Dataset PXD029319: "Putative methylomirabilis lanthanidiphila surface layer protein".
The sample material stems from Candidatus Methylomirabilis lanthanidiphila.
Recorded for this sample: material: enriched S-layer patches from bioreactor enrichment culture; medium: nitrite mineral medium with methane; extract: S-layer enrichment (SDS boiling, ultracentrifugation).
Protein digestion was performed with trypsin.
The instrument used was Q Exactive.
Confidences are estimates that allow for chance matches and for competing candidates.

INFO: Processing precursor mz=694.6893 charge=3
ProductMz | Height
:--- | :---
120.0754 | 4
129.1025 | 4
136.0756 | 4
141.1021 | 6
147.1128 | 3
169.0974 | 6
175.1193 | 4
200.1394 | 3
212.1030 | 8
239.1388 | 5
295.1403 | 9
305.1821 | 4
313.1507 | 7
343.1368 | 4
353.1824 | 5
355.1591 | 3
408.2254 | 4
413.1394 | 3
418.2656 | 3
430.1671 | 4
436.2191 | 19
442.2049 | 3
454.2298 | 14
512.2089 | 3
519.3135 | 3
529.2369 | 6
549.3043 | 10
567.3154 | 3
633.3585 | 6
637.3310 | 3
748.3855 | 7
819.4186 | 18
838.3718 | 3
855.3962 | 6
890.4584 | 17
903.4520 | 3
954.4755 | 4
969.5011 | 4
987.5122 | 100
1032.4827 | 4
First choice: [Formyl]-LPNTLSGGGGNVPAADNTLGTK
Conf.: probable
PTMs: formylation on the N-terminus | Chemical formula: C87H144N26O33 | Theoretical neutral mass: 2081.0389 Da | Matched intensity: 81% | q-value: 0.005 | Source protein: IPTL-CTERM protein sorting domain-containing protein (MELA_00855, A0A564ZIL9) | Neutral mass: 2081.046 Da
Identified fragments:
y10: 987.5122
b4-18: 436.2191
y8: 819.4186
y9: 890.4584
b4: 454.2298
b5-18: 549.3043
PNT-18 internal: 295.1403
PN internal: 212.1030
y7: 748.3855
PNT internal: 313.1507
y6: 633.3585
PA internal: 169.0974
PA-28 internal: 141.1021
b3: 353.1824
b2: 239.1388
y1-18: 129.1025
y10-18: 969.5011
y3: 305.1821
PAAD internal: 355.1591
y4: 418.2656
b5: 567.3154
y1: 147.1128
y5: 519.3135